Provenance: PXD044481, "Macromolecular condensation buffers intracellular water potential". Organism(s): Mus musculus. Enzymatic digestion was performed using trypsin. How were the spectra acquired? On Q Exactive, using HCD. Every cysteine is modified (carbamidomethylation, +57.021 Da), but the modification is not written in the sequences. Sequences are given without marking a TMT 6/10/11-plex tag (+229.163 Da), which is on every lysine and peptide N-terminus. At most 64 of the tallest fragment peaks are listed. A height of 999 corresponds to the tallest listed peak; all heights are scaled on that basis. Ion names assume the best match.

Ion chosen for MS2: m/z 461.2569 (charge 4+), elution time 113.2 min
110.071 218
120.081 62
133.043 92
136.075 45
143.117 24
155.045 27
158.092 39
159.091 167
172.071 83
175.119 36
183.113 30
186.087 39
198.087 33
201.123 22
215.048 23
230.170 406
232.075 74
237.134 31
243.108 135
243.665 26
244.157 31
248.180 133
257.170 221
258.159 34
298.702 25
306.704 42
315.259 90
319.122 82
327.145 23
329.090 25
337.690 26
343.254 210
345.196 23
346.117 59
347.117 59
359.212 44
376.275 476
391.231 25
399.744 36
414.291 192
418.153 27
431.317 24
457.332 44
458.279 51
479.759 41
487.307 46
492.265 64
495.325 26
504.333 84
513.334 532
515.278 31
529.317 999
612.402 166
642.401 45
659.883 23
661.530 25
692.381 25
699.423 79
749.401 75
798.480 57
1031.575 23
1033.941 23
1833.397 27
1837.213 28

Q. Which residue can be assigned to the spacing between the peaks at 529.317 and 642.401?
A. Difference 113.084, in line with leucine or isoleucine (L/I) (residue mass 113.084).

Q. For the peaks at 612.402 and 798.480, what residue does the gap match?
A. The separation is 186.078, consistent with tryptophan (W) at residue mass 186.079.

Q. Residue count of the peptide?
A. It contains 12 residues.

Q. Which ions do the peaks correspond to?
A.
110.071,imm. H
133.043,imm. C(cam)
158.092,internal NA-CO
159.091,imm. W
172.071,internal GN
186.087,internal NA
230.170,whole tag
232.075,internal AC
237.134,internal VH
243.108,internal GNA
257.170,y2^2+
306.704,y3^2+
315.259,a1
319.122,internal CW-CO
343.254,b1
346.117,internal NAC
347.117,internal CW
376.275,y1
391.231,y4-NH3^2+
399.744,y4^2+
414.291,b2
418.153,internal ACW
479.759,y5^2+
495.325,y2-H2O
513.334,y2
515.278,y6^2+
529.317,b3
612.402,y3
642.401,b4
699.423,b5
798.480,y4

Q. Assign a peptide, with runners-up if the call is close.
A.
  IADLGNACWVHK | near certain

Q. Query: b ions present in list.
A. b1, b2, b3, b4 and b5.

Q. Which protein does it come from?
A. SRSF protein kinase 1 (Srpk1, O70551), residues 488 to 499 (other genes whose proteins hold it: 2).

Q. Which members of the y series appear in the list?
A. y1, y2, y3, y4, y5 and y6.

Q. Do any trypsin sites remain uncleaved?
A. Zero.